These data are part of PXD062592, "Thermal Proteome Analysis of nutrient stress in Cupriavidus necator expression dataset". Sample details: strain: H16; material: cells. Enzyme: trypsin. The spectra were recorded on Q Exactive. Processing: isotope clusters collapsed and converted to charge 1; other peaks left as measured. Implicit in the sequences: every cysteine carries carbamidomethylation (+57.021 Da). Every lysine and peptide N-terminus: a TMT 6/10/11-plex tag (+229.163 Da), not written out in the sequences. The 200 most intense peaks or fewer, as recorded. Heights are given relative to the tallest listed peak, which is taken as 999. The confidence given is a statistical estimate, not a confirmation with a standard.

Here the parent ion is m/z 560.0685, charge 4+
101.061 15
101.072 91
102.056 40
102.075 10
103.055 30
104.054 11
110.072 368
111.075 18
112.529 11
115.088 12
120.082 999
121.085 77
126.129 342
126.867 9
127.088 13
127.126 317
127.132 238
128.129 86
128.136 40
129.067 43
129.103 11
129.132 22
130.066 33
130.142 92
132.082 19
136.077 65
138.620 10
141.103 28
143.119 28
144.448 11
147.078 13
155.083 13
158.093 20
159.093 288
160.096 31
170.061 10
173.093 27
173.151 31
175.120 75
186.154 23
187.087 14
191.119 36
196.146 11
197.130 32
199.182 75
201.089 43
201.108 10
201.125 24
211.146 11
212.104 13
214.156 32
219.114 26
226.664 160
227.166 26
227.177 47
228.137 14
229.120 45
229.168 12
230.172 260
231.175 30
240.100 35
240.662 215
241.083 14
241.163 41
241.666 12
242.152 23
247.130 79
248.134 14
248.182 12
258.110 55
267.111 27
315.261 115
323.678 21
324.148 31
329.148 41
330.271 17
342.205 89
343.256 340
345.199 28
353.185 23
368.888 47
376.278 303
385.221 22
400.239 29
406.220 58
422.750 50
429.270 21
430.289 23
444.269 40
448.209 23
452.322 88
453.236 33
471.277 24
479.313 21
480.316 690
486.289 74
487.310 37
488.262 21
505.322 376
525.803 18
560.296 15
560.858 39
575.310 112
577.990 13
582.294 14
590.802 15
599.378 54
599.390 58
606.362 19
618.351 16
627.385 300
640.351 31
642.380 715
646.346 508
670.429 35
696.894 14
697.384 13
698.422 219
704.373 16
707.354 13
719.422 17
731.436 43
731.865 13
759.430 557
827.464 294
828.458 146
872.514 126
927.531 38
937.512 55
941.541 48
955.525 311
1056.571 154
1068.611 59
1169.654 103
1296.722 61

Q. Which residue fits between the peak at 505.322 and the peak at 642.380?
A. Delta = 137.058; match: histidine (H) (residue mass 137.059).

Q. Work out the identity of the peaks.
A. 376.278 = y1 +K, 505.322 = y2 +E, 642.380 = y3 +H, 941.541 = y5 +LW, 471.277 = y5(2+), 1056.571 = y6 +D, 1169.654 = y7 +I, 343.256 = b1 +I, 480.316 = b2 +H, 240.662 = b2(2+), 627.385 = b3 +F, 698.422 = b4 +A, 827.464 = b5 +E, 955.525 = b6 +Q, 1068.611 = b7 +L, 1296.722 = b9 +ID, 487.310 = y2-H2O, 406.220 = y4-NH3(2+), 937.512 = b6-H2O, 525.803 = b7-H2O(2+), 640.351 = b9-NH3(2+), 696.894 = b10-NH3(2+), 315.261 = a1, 452.322 = a2, 599.390 = a3, 670.429 = a4, 927.531 = a6, 173.093 = int AE-CO, 191.119 = int FA-CO, 199.182 = int LI-CO, 201.089 = int AE, 201.125 = int ID-CO, 214.156 = int QL-CO, 219.114 = int FA, 227.177 = int LI, 229.120 = int ID, 240.100 = int EQ-H2O, 242.152 = int QL, 258.110 = int EQ, 267.111 = int HE, 324.148 = int WH, 329.148 = int AEQ, 342.205 = int LID, 101.072 = immonium Q, 102.056 = immonium E, 110.072 = immonium H, 120.082 = immonium F, 159.093 = immonium W, 230.172 = intact tag, 126.129 = tag reporter, 127.126 = tag reporter, 127.132 = tag reporter, 128.129 = tag reporter, 128.136 = tag reporter, 129.132 = tag reporter, 130.142 = tag reporter, 102.075 = immonium Q 13C, 111.075 = immonium H 13C, 121.085 = immonium F 13C, 160.096 = immonium W 13C, 231.175 = intact tag 13C, 241.163 = b2(2+) 13C, 241.666 = b2(2+) 13C2

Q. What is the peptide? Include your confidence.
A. IHFAEQLIDLWHEK, firm